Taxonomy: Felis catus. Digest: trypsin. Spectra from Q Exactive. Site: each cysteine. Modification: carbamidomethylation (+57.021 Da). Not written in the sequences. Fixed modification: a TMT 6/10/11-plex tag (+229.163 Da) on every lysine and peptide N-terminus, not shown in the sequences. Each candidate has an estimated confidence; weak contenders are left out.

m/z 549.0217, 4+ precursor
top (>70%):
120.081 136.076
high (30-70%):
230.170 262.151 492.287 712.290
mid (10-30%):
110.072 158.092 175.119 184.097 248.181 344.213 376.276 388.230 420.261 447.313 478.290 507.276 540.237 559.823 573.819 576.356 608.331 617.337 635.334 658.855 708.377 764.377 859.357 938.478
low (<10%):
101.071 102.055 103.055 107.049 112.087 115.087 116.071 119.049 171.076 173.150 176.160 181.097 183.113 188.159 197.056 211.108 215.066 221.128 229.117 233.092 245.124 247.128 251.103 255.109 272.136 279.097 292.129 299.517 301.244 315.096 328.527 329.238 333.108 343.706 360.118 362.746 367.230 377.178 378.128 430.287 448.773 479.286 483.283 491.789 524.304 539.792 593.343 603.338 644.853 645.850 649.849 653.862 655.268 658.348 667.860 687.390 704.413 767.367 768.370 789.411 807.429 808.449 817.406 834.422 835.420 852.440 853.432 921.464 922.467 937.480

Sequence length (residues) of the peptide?
The peptide has 15 residues.

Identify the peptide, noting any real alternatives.
HKDGSYSTFGDYDSR (99%)

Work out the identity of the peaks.
175.119 (y1 +R), 262.151 (y2 +S), 377.178 (y3 +D), 540.237 (y4 +Y), 655.268 (y5 +D), 712.290 (y6 +G), 859.357 (y7 +F), 367.230 (b1 +H), 362.746 (b2++ +K), 420.261 (b3++ +D), 448.773 (b4++ +G), 299.517 (b4+++), 492.287 (b5++ +S), 328.527 (b5+++), 573.819 (b6++ +Y), 617.337 (b7++ +S), 667.860 (b8++ +T), 158.092 (y1-NH3), 245.124 (y2-NH3), 483.283 (b5-H2O++), 608.331 (b7-H2O++), 658.855 (b8-H2O++), 233.092 (int(SY-H2O)), 251.103 (int(SY)), 279.097 (int(DY)), 110.072 (imm H), 112.087 (imm R-NH3), 120.081 (imm F), 136.076 (imm Y), 230.170 (whole tag)

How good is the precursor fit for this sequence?
The calculated m/z equals 549.0208; accordingly, the error equals +1.7 ppm.